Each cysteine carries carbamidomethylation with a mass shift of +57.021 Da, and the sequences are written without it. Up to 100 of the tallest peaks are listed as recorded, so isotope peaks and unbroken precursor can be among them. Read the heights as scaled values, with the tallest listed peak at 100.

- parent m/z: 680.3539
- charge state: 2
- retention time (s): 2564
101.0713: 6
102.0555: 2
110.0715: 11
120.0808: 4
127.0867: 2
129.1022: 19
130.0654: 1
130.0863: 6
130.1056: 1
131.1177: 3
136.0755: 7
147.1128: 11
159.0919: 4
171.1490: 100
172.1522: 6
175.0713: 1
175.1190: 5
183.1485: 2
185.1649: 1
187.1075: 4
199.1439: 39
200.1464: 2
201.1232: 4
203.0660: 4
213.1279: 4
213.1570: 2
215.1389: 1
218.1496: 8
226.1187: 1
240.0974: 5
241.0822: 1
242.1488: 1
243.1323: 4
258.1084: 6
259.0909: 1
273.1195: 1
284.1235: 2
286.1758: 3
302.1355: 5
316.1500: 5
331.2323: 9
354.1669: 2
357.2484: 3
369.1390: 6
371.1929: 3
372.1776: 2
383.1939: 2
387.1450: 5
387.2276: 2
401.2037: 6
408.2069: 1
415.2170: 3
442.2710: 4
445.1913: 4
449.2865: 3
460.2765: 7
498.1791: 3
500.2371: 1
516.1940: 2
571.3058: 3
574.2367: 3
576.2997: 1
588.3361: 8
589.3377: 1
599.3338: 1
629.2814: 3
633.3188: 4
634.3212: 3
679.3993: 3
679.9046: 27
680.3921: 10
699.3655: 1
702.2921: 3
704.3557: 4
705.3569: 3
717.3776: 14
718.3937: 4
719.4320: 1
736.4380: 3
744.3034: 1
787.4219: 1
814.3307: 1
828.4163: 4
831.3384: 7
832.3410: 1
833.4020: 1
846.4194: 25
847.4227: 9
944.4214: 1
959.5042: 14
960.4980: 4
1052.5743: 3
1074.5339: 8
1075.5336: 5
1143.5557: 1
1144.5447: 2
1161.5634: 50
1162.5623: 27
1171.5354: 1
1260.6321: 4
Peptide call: VVSDIEEQELAK
How sure: very high
Other candidates: -
Modified residues: none | Formula: C58H98N14O23 | Monoisotopic mass: 1358.6929 Da | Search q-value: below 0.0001 | Source protein: Eukaryotic translation initiation factor 2 subunit 1 (DPMN_091790, A0A9D4R116) | Location: 195-206 | Taxon: Dreissena polymorpha | Precursor neutral mass: 1358.693 Da | Order not shown by the fragments: none
Assigned peaks:
171.1490	a(2)
1161.5634	y(10)
199.1439	b(2)
1162.5623	y(10) 13C
846.4194	y(7)
129.1022	y(1)-H2O
717.3776	y(6)
959.5042	y(8)
147.1128	y(1)
847.4227	y(7) 13C
331.2323	y(3)
1074.5339	y(9)
218.1496	y(2)
588.3361	y(5)
460.2765	y(4)
130.0863	y(1)-NH3
401.2037	b(4)
172.1522	a(2) 13C
101.0713	imm. Q
258.1084	int EQ
316.1500	int SDI
240.0974	int EQ-H2O
302.1355	int VSD
1075.5336	y(9) 13C
203.0660	int SD
243.1323	int IE
445.1913	int SDIE
828.4163	y(7)-H2O
1260.6321	y(11)
187.1075	int VS
201.1232	y(2)-NH3
286.1758	b(3)
571.3058	y(5)-NH3
371.1929	int QEL
415.2170	int VSDI
200.1464	b(2) 13C
516.1940	int EEQE
372.1776	int IEE
354.1669	int IEE-H2O
1144.5447	y(10)-NH3
102.0555	imm. E
284.1235	int VSD-H2O
383.1939	b(4)-H2O
699.3655	y(6)-H2O
241.0822	int EE-H2O
500.2371	int IEEQ
259.0909	int EE
175.0713	int SD-CO
1143.5557	y(10)-H2O
215.1389	int IE-CO
589.3377	y(5) 13C
130.1056	y(1)-H2O 13C

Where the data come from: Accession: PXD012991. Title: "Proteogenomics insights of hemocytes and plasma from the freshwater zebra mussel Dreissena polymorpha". Origin (species): Dreissena polymorpha. Proteins were cut into peptides with trypsin. Instrument = Q Exactive.